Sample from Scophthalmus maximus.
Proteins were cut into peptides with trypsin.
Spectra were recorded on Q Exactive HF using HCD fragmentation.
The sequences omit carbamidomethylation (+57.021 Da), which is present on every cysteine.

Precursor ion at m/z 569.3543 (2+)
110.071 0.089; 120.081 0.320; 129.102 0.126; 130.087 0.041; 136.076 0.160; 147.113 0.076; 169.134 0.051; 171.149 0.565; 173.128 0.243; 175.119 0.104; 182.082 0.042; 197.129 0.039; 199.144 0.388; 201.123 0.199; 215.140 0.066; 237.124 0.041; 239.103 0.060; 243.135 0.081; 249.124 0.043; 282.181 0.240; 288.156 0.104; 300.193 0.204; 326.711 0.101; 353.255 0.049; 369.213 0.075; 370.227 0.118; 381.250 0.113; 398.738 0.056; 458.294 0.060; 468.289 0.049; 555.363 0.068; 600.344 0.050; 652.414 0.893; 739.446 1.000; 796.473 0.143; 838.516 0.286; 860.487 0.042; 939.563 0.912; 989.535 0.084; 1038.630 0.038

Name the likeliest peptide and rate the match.
VVTVSPGPLIR 0.99

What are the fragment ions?
y7 at 739.446; y9 at 939.563; y6 at 652.414; a2 at 171.149; b2 at 199.144; y8 at 838.516; internal VT-28 at 173.128; b3-18 at 282.181; b3 at 300.193; internal VT at 201.123; y7^2 at 370.227; b4-18 at 381.250; y1 at 175.119; internal TVS at 288.156; y6^2 at 326.711; y5 at 555.363; y10 at 1038.630

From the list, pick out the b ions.
b2 and b3.